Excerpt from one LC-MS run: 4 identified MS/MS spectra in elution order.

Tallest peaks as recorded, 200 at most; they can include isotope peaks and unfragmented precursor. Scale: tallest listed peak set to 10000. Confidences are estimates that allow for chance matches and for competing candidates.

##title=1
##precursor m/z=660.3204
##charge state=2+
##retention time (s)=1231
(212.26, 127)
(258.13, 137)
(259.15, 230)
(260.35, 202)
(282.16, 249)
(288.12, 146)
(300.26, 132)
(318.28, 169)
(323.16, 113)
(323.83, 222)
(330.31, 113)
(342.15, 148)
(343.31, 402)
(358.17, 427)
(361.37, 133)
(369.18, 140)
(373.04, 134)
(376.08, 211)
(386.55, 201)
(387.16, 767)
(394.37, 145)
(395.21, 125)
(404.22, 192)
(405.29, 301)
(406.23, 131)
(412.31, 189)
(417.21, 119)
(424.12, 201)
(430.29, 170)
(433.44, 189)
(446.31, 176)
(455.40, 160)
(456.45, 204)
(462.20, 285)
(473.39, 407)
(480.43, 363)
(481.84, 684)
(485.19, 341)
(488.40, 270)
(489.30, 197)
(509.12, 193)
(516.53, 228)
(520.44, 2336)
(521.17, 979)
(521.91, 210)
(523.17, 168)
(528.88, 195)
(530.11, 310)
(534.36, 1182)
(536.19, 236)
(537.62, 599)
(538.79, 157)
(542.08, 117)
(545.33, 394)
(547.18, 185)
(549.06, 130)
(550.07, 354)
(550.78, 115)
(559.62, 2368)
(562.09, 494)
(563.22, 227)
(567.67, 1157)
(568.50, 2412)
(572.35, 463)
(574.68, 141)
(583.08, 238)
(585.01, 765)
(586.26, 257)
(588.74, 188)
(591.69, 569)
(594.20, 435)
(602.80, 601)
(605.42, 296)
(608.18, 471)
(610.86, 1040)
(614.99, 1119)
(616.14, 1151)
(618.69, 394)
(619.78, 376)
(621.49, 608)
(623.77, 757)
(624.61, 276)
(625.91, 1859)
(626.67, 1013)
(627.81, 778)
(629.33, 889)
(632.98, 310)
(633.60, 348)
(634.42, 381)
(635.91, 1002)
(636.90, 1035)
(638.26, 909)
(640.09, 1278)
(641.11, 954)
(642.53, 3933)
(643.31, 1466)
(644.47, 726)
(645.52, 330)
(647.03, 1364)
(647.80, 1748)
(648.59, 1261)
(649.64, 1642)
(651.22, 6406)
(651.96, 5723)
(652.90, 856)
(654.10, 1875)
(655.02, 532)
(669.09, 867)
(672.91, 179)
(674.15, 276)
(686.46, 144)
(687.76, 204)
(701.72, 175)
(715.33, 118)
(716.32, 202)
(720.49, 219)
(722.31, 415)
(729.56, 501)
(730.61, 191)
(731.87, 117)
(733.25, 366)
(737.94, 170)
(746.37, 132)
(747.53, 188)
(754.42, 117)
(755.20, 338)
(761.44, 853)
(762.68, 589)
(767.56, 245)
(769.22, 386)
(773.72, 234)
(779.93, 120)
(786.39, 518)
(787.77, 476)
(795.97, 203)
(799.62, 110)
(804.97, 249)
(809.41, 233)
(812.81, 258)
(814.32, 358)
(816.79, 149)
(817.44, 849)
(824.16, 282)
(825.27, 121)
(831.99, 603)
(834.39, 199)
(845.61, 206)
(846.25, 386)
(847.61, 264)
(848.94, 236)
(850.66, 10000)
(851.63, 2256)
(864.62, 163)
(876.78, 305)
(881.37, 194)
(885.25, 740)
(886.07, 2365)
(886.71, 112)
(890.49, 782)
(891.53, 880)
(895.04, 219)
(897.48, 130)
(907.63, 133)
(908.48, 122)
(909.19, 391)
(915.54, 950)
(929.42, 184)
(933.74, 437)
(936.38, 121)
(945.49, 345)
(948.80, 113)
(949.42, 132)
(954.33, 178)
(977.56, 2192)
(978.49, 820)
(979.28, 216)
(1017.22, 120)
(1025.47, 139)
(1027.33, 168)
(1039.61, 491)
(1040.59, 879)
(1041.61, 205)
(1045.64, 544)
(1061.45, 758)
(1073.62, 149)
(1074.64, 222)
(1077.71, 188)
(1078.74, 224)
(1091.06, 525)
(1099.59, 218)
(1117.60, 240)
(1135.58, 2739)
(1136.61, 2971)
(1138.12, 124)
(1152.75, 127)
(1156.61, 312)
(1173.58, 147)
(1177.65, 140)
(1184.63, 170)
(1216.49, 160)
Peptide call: AIGTSENIEEEK 0.99
Intensity explained: 19%
Order taken from the database: A1-I2, G3-T4, N7-I8, E10-K12
Ions assigned: 343.31 is b(4); 405.29 is y(3); 534.36 is y(4); 559.62 is b(6) or y(10)-H2O 2+; 568.50 is y(10) 2+; 629.33 is y(5)-H2O; 651.22 is precursor-H2O 2+; 761.44 is y(6); 786.39 is b(8); 890.49 is y(7); 915.54 is b(9); 977.56 is y(8); 978.49 is y(8) 13C; 1117.60 is y(10)-H2O; 1135.58 is y(10); 1156.61 is b(11)-NH3

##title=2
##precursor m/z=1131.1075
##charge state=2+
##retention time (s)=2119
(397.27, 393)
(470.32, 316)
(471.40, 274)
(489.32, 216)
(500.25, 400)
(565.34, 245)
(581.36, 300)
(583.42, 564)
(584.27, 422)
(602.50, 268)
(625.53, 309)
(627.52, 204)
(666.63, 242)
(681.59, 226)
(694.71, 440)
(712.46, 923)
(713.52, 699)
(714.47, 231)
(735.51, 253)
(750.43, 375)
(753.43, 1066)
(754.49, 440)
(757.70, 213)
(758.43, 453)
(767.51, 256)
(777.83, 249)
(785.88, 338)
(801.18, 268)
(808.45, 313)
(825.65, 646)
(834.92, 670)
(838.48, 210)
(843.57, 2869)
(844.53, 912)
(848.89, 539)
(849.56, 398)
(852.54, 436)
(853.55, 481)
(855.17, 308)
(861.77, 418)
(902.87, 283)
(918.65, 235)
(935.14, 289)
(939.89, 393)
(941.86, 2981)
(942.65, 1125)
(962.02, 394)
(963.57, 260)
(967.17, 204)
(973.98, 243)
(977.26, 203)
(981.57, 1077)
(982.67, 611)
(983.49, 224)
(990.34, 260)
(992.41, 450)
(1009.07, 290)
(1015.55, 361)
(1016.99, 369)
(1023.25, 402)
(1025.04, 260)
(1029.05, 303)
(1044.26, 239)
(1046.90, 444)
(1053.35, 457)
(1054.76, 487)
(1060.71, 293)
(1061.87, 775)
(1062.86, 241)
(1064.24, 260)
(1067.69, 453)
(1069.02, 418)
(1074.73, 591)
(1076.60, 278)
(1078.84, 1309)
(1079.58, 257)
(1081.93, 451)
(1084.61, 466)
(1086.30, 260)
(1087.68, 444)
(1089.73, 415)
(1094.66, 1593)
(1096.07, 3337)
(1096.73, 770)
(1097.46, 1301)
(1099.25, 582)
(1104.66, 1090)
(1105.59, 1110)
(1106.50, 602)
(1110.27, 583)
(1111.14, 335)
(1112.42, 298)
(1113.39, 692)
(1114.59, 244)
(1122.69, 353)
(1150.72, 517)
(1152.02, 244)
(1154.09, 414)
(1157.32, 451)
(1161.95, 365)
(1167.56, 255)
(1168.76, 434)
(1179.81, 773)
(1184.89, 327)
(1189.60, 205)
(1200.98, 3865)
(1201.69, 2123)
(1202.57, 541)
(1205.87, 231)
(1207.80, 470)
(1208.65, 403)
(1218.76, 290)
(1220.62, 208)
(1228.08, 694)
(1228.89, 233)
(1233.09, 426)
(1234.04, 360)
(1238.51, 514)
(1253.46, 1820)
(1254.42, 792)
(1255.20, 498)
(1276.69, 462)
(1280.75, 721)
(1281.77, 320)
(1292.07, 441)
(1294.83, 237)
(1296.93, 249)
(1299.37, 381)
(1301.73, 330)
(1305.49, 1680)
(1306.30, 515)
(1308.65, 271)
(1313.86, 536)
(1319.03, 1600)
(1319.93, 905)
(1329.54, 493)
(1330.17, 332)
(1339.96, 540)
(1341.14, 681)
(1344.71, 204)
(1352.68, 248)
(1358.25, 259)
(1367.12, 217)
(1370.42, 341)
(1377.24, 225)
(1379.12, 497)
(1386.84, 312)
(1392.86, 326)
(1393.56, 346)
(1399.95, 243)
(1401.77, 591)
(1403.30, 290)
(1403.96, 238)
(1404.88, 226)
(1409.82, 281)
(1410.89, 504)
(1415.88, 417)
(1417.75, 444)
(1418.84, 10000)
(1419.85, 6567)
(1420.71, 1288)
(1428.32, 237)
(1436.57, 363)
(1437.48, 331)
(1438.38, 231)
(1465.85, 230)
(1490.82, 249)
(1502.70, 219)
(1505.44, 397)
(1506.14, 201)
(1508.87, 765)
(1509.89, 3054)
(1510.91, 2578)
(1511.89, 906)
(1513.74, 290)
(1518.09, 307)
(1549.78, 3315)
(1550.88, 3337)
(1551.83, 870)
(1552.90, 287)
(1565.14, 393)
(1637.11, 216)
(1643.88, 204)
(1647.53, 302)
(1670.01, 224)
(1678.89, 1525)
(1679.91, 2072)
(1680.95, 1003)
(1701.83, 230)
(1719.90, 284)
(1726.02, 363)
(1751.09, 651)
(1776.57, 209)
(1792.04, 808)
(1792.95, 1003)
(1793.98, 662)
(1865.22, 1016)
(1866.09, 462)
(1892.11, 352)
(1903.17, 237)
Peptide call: IKEVLEMPNLLEVQLDSYK 0.99
Intensity explained: 33%
Source protein: DNA-directed RNA polymerase subunit beta (rpoB, A0AAC9W5P9)
Location: 18-36
Order taken from the database: I1-V4, P8-N9, Q14-D16, S17-K19
Ions assigned: 397.27 is y(3); 470.32 is b(4); 583.42 is b(5); 712.46 is b(6); 753.43 is y(6); 754.49 is y(6) 13C; 843.57 is b(7); 844.53 is b(7) 13C; 852.54 is y(7); 963.57 is y(8)-H2O; 981.57 is y(8); 982.67 is y(8) 13C; 1076.60 is y(9)-H2O; 1094.66 is y(9); 1150.72 is b(10)-NH3; 1207.80 is y(10); 1208.65 is y(10) 13C; 1280.75 is b(11); 1281.77 is b(11) 13C; 1392.86 is b(12)-NH3; 1401.77 is y(12)-NH3; 1409.82 is b(12); 1418.84 is y(12); 1419.85 is y(12) 13C; 1508.87 is b(13); 1549.78 is y(13); 1550.88 is y(13) 13C; 1678.89 is y(14); 1792.04 is y(15); 1792.95 is y(15) 13C; 1865.22 is b(16); 1866.09 is b(16) 13C

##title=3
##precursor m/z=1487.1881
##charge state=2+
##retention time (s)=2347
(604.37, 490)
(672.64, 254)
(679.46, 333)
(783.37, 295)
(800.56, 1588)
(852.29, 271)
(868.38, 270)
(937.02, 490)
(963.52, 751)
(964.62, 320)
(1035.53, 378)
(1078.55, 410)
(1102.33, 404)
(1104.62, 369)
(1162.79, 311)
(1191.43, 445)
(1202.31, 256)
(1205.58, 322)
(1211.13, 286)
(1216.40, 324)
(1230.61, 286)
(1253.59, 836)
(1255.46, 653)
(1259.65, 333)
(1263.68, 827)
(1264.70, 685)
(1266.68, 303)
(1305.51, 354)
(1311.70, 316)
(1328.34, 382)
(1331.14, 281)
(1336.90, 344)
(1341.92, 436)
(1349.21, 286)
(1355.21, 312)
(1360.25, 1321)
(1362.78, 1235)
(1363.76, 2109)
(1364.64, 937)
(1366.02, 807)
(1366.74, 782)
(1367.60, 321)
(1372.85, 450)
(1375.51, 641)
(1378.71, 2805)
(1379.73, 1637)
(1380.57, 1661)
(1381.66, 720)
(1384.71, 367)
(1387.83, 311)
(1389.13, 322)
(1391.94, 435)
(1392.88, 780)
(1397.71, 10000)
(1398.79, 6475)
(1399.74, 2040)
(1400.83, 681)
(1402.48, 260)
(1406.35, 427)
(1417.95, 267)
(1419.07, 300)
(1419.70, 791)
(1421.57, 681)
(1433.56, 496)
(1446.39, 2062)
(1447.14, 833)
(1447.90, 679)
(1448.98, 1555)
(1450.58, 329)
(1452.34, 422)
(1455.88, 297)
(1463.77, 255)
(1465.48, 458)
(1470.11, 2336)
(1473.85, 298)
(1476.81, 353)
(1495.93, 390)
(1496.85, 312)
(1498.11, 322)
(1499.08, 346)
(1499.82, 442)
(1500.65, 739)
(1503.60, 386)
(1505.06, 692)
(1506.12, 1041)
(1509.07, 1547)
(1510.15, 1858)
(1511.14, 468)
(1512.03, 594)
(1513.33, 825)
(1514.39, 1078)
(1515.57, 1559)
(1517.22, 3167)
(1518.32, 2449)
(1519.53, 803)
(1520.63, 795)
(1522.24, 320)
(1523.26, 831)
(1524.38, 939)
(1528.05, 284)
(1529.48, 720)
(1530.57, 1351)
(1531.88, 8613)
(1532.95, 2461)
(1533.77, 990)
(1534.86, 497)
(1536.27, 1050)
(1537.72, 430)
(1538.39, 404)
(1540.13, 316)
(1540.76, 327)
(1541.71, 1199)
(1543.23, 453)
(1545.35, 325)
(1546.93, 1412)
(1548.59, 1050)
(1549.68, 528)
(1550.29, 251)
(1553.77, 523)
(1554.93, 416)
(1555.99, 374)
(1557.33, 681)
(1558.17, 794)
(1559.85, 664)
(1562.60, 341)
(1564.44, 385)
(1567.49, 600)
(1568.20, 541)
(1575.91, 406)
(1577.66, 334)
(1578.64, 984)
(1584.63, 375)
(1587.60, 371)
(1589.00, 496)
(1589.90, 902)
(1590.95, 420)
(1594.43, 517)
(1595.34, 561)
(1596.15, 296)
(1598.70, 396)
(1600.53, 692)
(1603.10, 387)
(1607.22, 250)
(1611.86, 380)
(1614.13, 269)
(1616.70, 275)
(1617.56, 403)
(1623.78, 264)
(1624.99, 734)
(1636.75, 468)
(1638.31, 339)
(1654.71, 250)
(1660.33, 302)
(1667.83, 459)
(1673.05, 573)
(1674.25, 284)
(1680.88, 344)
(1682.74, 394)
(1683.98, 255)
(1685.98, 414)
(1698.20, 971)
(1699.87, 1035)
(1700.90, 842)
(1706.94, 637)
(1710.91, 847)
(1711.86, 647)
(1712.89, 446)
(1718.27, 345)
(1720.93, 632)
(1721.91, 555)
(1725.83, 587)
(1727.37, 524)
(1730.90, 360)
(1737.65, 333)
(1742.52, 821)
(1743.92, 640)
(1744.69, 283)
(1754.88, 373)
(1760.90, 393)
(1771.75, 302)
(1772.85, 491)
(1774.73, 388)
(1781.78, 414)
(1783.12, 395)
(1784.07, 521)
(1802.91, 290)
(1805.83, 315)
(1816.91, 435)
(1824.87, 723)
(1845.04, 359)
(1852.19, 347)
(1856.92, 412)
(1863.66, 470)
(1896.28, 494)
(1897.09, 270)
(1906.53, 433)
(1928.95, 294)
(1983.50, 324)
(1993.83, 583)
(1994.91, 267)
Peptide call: YMAAELEGGEAMMLNVNADYPVALGDTK 0.90
Intensity explained: 9%
Source protein: Rubrerythrin family protein (B2M23_00375, A0AAC9QQV6)
Location: 63-90
Order taken from the database: Y1-L6, E7-M12, P21-V22, A23-K28
Ions assigned: 604.37 is y(6); 679.46 is b(6); 800.56 is y(8); 963.52 is y(9); 964.62 is y(9) 13C; 1078.55 is y(10); 1253.59 is b(12); 1263.68 is y(12); 1264.70 is y(12) 13C; 1362.78 is y(13); 1384.71 is b(13); 1476.81 is y(14); 1589.90 is y(15); 1590.95 is y(15) 13C; 1710.91 is b(16); 1711.86 is b(16) 13C; 1720.93 is y(16); 1721.91 is y(16) 13C; 1824.87 is b(17); 1993.83 is b(19)-NH3; 1994.91 is b(19)-NH3 13C

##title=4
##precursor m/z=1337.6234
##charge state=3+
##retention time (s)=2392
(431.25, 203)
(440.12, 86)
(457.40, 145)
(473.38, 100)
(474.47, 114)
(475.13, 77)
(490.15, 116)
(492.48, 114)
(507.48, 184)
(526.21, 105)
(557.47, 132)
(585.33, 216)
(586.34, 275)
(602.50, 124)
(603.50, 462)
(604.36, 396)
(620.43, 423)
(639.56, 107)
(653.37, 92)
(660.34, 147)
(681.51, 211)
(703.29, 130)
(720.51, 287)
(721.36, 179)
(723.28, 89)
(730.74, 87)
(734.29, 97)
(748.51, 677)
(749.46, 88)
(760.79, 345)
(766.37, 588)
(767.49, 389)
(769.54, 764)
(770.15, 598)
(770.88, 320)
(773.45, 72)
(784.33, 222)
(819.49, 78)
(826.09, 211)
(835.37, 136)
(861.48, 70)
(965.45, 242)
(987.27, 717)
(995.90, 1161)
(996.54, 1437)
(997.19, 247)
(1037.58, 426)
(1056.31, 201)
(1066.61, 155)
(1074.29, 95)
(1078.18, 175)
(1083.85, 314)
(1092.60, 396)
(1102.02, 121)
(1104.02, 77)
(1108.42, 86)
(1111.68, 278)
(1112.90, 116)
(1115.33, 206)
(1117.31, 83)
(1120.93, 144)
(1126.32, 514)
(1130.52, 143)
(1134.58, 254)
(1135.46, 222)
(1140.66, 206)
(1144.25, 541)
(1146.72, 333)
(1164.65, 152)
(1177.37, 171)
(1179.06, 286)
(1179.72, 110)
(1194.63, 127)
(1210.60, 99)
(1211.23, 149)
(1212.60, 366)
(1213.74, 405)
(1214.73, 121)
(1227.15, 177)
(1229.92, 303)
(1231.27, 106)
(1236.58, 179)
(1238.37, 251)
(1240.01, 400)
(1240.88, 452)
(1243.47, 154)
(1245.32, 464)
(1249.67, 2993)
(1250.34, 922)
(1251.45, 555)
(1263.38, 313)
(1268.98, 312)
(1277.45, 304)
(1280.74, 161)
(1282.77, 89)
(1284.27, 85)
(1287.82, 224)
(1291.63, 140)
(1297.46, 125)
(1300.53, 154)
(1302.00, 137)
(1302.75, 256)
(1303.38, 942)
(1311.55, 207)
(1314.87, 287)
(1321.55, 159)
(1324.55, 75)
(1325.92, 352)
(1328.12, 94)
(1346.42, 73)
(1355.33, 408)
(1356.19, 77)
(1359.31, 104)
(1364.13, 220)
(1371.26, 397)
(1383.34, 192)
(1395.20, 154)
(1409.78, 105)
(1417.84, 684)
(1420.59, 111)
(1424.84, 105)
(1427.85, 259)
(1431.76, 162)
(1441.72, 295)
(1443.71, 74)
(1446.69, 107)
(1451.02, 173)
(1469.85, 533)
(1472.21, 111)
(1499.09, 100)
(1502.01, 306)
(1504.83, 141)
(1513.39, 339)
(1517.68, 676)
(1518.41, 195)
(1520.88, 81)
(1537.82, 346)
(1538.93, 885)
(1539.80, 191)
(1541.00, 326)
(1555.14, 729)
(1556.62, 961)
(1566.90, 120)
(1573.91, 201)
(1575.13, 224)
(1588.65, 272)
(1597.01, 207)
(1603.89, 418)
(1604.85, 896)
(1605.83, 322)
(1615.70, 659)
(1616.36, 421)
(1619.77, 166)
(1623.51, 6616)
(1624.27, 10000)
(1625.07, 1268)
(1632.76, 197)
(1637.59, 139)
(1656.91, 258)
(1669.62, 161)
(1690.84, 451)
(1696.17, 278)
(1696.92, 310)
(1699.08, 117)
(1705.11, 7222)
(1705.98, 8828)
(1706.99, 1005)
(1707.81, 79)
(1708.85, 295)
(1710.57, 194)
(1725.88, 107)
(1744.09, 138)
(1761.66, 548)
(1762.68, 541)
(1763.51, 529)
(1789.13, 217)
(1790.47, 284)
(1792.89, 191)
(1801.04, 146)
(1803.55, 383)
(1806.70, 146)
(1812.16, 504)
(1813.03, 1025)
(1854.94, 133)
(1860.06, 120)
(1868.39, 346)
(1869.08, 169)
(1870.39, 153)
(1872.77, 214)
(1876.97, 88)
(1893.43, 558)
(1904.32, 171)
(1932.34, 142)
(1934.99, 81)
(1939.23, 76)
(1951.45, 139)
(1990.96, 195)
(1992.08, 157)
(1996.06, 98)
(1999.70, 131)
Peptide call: IFQTLYPDSIYGEESGGYPENIPDLTFEDFAAFHK 0.99
Intensity explained: 20%
Order taken from the database: I1-L5, P7-E14, G16-Y18, P19-I22, P23-L25, T26-D29, F30-A32, F33-K35
Ions assigned: 431.25 is y(3); 585.33 is b(5)-H2O; 586.34 is b(5)-NH3; 603.50 is b(5); 720.51 is y(6); 766.37 is b(6); 995.90 is y(17) 2+; 1134.58 is y(20) 2+; 1212.60 is y(10); 1537.82 is y(13); 1623.51 is y(29) 2+; 1656.91 is b(14); 1705.11 is y(30) 2+

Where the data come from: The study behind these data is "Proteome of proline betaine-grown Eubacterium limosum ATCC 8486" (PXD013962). Origin (species): Eubacterium limosum. The study asks which enzymes let the human gut acetogen Eubacterium limosum demethylate proline betaine to N-methyl proline. Cells grown on defined medium with proline betaine were profiled by proteomics, and the proteomes were compared with lactate-grown cells to find the proline betaine:tetrahydrofolate methyltransferase system. Conditions of this sample: strain: ATCC 8486; material: cells; medium: defined medium with 50 mM proline betaine; treatment: growth substrate proline betaine. Proteins were digested with trypsin. The mass spectrometer was Orbitrap Fusion. MS2 resolution: low (0.5 m/z tolerance).